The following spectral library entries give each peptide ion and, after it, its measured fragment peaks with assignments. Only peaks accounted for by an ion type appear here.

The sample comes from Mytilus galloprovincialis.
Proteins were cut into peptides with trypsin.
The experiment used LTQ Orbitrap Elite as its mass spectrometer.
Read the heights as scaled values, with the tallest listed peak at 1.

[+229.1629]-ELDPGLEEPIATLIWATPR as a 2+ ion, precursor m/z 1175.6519
MZ 175.119 INT 0.11 y1
MZ 230.170 INT 0.40 tag ion
MZ 255.146 INT 0.19 y2-NH3
MZ 268.165 INT 0.11 int(PGL)
MZ 272.172 INT 0.22 y2
MZ 282.181 INT 0.11 int(PIA)
MZ 331.218 INT 0.47 a1
MZ 359.213 INT 0.57 b1
MZ 397.208 INT 0.15 int(PGLE)
MZ 472.297 INT 0.17 b2
MZ 587.324 INT 1.00 b3
MZ 741.396 INT 0.22 b5
MZ 854.479 INT 0.15 b6
MZ 983.518 INT 0.31 b7
MZ 1112.561 INT 0.26 b8
MZ 1238.714 INT 0.25 y11
MZ 1763.957 INT 0.92 y16
Estimated confidence: 90%

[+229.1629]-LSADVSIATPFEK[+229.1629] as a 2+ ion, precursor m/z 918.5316
MZ 230.170 INT 1.00 tag ion
MZ 274.104 INT 0.07 int(SAD)
MZ 315.259 INT 0.22 a1
MZ 343.254 INT 0.22 b1
MZ 373.172 INT 0.02 int(SADV)
MZ 376.276 INT 0.22 y1
MZ 402.291 INT 0.04 a2
MZ 430.287 INT 0.18 b2
MZ 473.329 INT 0.05 a3
MZ 501.324 INT 0.08 b3
MZ 505.319 INT 0.13 y2
MZ 616.351 INT 0.82 b4
MZ 652.387 INT 0.07 y3
MZ 687.425 INT 0.06 a5
MZ 715.419 INT 0.21 b5
MZ 749.440 INT 0.53 y4
MZ 774.455 INT 0.06 a6
MZ 784.441 INT 0.14 b6-H2O
MZ 802.451 INT 0.49 b6
MZ 850.488 INT 0.14 y5
MZ 887.542 INT 0.07 a7
MZ 897.523 INT 0.08 b7-H2O
MZ 915.538 INT 0.16 b7
MZ 921.526 INT 0.11 y6
MZ 958.573 INT 0.02 a8
MZ 986.573 INT 0.22 b8
MZ 1034.608 INT 0.02 y7
MZ 1059.625 INT 0.02 a9
MZ 1069.603 INT 0.05 b9-H2O
MZ 1087.617 INT 0.08 b9
MZ 1121.639 INT 0.06 y8
Estimated confidence: 99%

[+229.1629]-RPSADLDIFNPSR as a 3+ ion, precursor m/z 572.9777
MZ 112.087 INT 0.02 Imm-R-NH3
MZ 120.080 INT 0.24 Imm-F
MZ 157.097 INT 0.03 int(PS-CO)
MZ 167.081 INT 0.02 int(PS-H2O)
MZ 175.118 INT 0.17 y1
MZ 185.091 INT 0.04 int(PS)
MZ 201.123 INT 0.05 int(DL-CO)
MZ 212.103 INT 0.02 int(NP)
MZ 229.117 INT 0.04 int(DL)
MZ 230.170 INT 0.17 tag ion
MZ 245.124 INT 0.06 y2-NH3
MZ 262.151 INT 0.02 y2
MZ 342.176 INT 0.22 y3-NH3
MZ 359.202 INT 0.16 y3
MZ 371.156 INT 0.03 int(PSAD)
MZ 386.271 INT 0.04 b1
MZ 456.219 INT 0.09 y4-NH3
MZ 473.245 INT 0.13 y4
MZ 553.328 INT 0.08 b3-NH3
MZ 602.301 INT 0.02 y5-H2O
MZ 620.313 INT 0.29 y5
MZ 624.364 INT 0.05 b4-NH3
MZ 733.398 INT 0.17 y6
MZ 739.392 INT 0.19 b5-NH3
MZ 756.419 INT 0.44 b5
MZ 848.422 INT 0.12 y7
MZ 869.503 INT 0.02 b6
MZ 961.505 INT 0.06 y8
MZ 967.499 INT 0.11 b7-NH3
MZ 984.529 INT 1.00 b7
MZ 1097.611 INT 0.08 b8
MZ 1331.646 INT 0.05 y12
MZ 1716.921 INT 0.04 precursor
Estimated confidence: 99%

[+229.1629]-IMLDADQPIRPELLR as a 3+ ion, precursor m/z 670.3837
MZ 101.070 INT 0.05 Imm-Q
MZ 158.092 INT 0.06 y1-NH3
MZ 175.118 INT 0.48 y1
MZ 230.170 INT 1.00 tag ion
MZ 315.258 INT 0.18 a1
MZ 340.185 INT 0.07 int(PEL)
MZ 343.253 INT 0.22 b1
MZ 360.158 INT 0.07 int(MLD)
MZ 401.286 INT 0.10 y3
MZ 474.293 INT 0.23 b2
MZ 587.376 INT 0.11 b3
MZ 593.339 INT 0.05 int(PIRPE)
MZ 610.350 INT 0.08 y5-NH3
MZ 627.380 INT 0.40 y5
MZ 702.405 INT 0.47 b4
MZ 766.455 INT 0.11 y6-NH3
MZ 773.440 INT 0.17 b5
MZ 879.537 INT 0.11 y7-NH3
MZ 888.468 INT 0.37 b6
MZ 976.591 INT 0.36 y8-NH3
MZ 993.614 INT 0.09 y8
MZ 1121.669 INT 0.31 y9
MZ 1307.733 INT 0.11 y11
Estimated confidence: 99%